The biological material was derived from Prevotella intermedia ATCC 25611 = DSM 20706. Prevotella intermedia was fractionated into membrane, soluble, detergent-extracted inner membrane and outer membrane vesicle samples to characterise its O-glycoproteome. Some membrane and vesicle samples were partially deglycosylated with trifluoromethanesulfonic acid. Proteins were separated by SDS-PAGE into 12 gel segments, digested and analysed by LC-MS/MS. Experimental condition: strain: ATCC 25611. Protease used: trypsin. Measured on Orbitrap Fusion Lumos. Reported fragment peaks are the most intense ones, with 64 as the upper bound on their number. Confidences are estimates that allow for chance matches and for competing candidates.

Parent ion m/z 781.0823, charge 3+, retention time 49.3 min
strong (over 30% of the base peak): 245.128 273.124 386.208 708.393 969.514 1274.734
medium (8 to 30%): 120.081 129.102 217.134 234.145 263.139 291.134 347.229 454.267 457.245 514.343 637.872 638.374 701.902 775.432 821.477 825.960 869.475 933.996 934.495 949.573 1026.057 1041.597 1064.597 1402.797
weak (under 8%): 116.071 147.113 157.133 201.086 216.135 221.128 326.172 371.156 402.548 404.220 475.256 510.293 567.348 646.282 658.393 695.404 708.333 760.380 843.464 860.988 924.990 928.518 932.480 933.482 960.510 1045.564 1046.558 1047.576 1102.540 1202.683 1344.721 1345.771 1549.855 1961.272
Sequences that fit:
#1 [Acetyl]-TFLAESTFGAPLDKLPTYLSK - 0.80
Observed mass: 2340.225 Da
What each peak is:
mz,ion
116.071,a1
120.081,imm(F)
129.102,y1-H2O
147.113,y1
201.086,internal AE
216.135,y2-H2O
234.145,y2
263.139,a2
273.124,b2-H2O
291.134,b2
326.172,internal PLD
347.229,y3
386.208,b3-H2O
404.220,b3
454.267,internal PLDK
457.245,b4-H2O
475.256,b4
510.293,y4
567.348,internal PLDKL
637.872,y11^2
638.374,y11^2 iso1
701.902,y13^2
708.393,y6
775.432,y14^2
821.477,y7
825.960,y15^2
869.475,y16^2
924.990,y17-H2O^2
933.996,y17^2
934.495,y17^2 iso1
949.573,y8
960.510,y18-H2O^2
969.514,y18^2
1026.057,y19^2
1047.576,y9-NH3
1064.597,y9
1274.734,y11
1345.771,y12
1402.797,y13
1549.855,y14